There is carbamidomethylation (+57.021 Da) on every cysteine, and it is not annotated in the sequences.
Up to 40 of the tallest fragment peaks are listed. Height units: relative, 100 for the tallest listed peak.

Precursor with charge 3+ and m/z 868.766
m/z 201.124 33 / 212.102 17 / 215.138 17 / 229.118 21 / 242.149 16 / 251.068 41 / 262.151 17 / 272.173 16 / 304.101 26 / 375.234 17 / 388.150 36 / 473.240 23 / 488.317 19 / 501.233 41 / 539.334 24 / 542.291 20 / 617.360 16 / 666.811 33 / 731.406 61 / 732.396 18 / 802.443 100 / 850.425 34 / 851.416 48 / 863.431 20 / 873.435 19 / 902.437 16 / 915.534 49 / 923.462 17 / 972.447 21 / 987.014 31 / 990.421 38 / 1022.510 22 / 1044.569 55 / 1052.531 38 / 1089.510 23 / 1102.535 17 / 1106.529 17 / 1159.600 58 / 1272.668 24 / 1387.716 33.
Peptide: [Gln->pyro-Glu]-QFEIMKDDVKDLDELANELISR (0.99)
Elemental formula: C113H182N28O40S
Calculated monoisotopic mass: 2603.2789 Da
Explained intensity: 66%
Bond coverage: 16 of 21
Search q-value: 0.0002
Protein match: Dystonin (pdam_00009389, A0A3M6TLA7)
Residues: 6548-6569
Order not fixed by the main ion series: Q1-E3, K6-D8, S21-R22
Annotated peaks: IS internal = 201.124, DL internal = 229.118, y2 = 262.151, y3 = 375.234, b3 = 388.150, a4 = 473.240, y4 = 488.317, b4 = 501.233, y5 = 617.360, b11^2+ = 666.811, y6 = 731.406, y7 = 802.443, y8 = 915.534, y17^2+ = 987.014, b8 = 990.421, y9 = 1044.569, y18^2+ = 1052.531, b9 = 1089.510, b19-H2O^2+ = 1106.529, y10 = 1159.600, y11 = 1272.668, y12 = 1387.716

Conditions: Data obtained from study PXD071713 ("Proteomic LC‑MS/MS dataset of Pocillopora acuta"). The sample comes from Pocillopora acuta. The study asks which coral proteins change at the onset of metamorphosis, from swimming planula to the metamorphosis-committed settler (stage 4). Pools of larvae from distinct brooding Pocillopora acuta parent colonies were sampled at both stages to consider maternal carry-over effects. Pools of 10 larvae extracted with TFA and neutralised with Tris, reduced (TCEP), alkylated (chloroacetamide), trypsin-digested and C18-desalted. NanoLC on CSH C18 with a 45 min gradient, Q Exactive HF, positive ESI, Top20 DDA. Experimental condition: material: whole larvae (pool of 10); time: planula larva. Enzyme: trypsin. Which instrument and fragmentation? Q Exactive HF and HCD.